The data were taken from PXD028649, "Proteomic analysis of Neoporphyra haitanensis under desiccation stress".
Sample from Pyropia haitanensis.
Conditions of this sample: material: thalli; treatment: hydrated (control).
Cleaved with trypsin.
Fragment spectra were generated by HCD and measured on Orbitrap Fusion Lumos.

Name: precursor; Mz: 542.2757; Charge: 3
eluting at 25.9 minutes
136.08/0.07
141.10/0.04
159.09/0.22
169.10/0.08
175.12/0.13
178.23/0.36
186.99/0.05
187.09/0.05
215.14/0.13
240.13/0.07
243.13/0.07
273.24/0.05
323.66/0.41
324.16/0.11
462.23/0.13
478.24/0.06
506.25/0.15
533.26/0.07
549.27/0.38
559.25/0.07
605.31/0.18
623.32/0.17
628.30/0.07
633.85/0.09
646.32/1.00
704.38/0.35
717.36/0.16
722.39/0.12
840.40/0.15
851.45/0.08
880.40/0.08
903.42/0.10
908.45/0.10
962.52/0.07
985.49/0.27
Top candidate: EGVTHVVWAPSTGER (99%)
Calculated mass: 1623.8005 Da; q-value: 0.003; Order not shown by the fragments: E1-V6, T12-E14
Ions assigned: {"159.09": "imm. W", "175.12": "y1", "323.66": "y6 2+", "462.23": "y4", "549.27": "y5", "605.31": "b6-H2O", "623.32": "b6", "628.30": "y6-H2O", "646.32": "y6", "704.38": "b7-H2O", "717.36": "y7", "722.39": "b7", "903.42": "y8", "908.45": "b8", "985.49": "y9-NH3"}